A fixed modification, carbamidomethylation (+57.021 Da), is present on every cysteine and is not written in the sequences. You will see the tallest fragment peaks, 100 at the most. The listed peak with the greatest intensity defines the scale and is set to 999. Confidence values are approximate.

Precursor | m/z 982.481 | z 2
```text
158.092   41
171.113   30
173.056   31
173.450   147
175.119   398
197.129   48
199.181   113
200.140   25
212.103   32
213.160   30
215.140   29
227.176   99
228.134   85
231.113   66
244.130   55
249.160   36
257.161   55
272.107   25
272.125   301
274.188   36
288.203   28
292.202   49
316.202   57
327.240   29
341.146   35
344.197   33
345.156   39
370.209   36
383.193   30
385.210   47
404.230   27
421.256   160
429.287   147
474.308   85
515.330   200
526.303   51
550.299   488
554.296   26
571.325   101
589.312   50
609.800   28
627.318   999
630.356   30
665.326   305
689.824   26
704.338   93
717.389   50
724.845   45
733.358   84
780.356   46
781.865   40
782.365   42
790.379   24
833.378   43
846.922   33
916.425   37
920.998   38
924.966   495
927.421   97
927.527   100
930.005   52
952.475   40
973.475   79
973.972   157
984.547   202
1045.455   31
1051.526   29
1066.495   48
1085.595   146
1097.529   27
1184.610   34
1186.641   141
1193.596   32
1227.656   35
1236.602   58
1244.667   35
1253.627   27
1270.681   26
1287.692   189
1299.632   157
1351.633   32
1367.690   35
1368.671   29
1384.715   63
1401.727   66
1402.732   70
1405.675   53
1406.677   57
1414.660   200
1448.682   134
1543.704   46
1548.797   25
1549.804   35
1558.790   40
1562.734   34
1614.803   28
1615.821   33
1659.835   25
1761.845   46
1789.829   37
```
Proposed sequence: DGVLNPDGLRFDDEFVR - firm, 99%
PTMs: none | Molecular formula: C86H130N24O29 | Calculated mass: 1962.9436 Da | Intensity explained: 59%
Identified fragments: 158.092 = y1-NH3 | 171.113 = internal GL | 173.056 = b2 | 175.119 = y1 | 200.140 = internal LN-CO | 212.103 = internal NP | 213.160 = internal VL | 228.134 = internal LN | 244.130 = a3 | 257.161 = y2-NH3 | 272.125 = b3 | 274.188 = y2 | 383.193 = internal PDGL | 385.210 = b4 | 404.230 = y3-NH3 | 421.256 = y3 | 550.299 = y4 | 627.318 = y10^2 | 665.326 = y5 | 724.845 = y12-NH3^2 | 733.358 = y12^2 | 780.356 = y6 | 781.865 = y13-NH3^2 | 782.365 = y13-NH3^2 iso1 | 790.379 = y13^2 | 846.922 = y14^2 | 924.966 = y16^2 | 927.421 = y7 | 973.475 = prec-H2O^2 | 973.972 = prec-NH3^2 | 1066.495 = y8-NH3 | 1184.610 = b11 | 1236.602 = y10-NH3 | 1253.627 = y10 | 1299.632 = b12 | 1351.633 = y11-NH3 | 1414.660 = b13 | 1448.682 = y12-NH3 | 1543.704 = b14 | 1562.734 = y13-NH3 | 1761.845 = a16 | 1789.829 = b16

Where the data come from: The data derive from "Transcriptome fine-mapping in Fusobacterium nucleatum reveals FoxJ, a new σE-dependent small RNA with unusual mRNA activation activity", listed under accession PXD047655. Source species: Fusobacterium nucleatum subsp. nucleatum ATCC 23726. Sample details: strain: ATCC 23726; material: cells; genome: NZ_CP028109.1. The peptides result from digestion with trypsin. The measurements used Orbitrap Fusion as the mass spectrometer and HCD for fragmentation.